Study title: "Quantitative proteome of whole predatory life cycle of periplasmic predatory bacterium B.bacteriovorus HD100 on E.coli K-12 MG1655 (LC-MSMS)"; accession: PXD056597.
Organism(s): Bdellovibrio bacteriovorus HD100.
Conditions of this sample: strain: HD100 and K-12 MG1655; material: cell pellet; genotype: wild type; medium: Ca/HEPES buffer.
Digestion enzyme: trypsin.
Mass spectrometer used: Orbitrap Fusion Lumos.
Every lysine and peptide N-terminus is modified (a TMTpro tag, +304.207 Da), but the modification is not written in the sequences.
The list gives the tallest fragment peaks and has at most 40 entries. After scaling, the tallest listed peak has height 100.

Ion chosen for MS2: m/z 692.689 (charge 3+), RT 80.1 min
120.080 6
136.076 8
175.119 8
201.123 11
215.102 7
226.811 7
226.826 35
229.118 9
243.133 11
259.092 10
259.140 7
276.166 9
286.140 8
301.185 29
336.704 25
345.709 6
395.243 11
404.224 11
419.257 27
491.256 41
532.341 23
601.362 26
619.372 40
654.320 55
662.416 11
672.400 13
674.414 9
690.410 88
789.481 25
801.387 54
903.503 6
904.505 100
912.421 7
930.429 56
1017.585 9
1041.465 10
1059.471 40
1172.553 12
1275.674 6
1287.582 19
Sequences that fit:
1. NLSAVDLEEFYSQTR - 99%
Molecular formula: C85[13C]7H143N21[15N]2O31 | Theoretical neutral mass: 2075.0496 Da | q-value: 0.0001 | Species: Bdellovibrio bacteriovorus | Stretches of unproven order: none
Fragment matches: {"imm(F)": 120.08, "imm(Y)": 136.08, "y1": 175.12, "internal LS": 201.12, "internal VD": 215.10, "internal DL": 229.12, "internal LE": 243.13, "internal EE": 259.09, "y2-NH3": 259.14, "y2": 276.17, "internal AVD": 286.14, "y3": 404.22, "b1": 419.26, "y4": 491.26, "b2": 532.34, "b3-H2O": 601.36, "b3": 619.37, "y5": 654.32, "a4": 662.42, "b4-H2O": 672.40, "b4": 690.41, "b5": 789.48, "y6": 801.39, "b6": 904.51, "y7-H2O": 912.42, "y7": 930.43, "b7": 1017.59, "y8-H2O": 1041.47, "y8": 1059.47, "y9": 1172.55, "b9": 1275.67, "y10": 1287.58}